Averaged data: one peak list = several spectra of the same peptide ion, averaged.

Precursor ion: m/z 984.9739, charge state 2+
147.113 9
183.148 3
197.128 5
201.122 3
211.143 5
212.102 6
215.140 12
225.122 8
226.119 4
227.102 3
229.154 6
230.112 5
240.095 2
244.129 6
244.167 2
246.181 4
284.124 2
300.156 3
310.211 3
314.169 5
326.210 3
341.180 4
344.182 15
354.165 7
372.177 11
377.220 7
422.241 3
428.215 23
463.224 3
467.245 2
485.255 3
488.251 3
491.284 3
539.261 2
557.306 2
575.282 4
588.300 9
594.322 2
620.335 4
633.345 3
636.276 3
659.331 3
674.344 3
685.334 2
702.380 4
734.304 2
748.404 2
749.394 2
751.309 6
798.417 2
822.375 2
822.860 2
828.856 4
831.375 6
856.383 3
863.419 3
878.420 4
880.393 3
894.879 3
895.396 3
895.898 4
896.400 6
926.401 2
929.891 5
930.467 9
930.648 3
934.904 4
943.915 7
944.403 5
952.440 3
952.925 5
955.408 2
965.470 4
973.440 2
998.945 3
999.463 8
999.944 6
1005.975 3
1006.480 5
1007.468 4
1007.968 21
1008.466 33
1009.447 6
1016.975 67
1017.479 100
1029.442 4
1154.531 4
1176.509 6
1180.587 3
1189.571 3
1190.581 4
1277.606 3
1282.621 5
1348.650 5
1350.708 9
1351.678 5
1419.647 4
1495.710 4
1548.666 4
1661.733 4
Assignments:
- 147.113: y1 +K
- 246.181: y2 +V
- 377.220: y3 +M
- 633.345: y6 +GAQ
- 372.177: b3 +EIE
- 485.255: b4 +L
- 1189.571: b10
- 229.154: y2-NH3
- 488.251: y4-NH3
- 225.122: b2-H2O
- 354.165: b3-H2O
- 467.245: b4-H2O
- 215.140: a2
- 344.182: a3
- 1190.581: b10 iso1
Suggested sequence: EIELADKFENM(ox)GAQMVK (90%)
Modifications: oxidation on M11; Chemical formula: C84H137N21O29S2; Intensity explained: 14%; Cleavages seen: 7 of 16; Order not shown by the fragments: E1-E3, A5-N10, G12-Q14

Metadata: Sample origin: Escherichia coli. Fragmentation by HCD.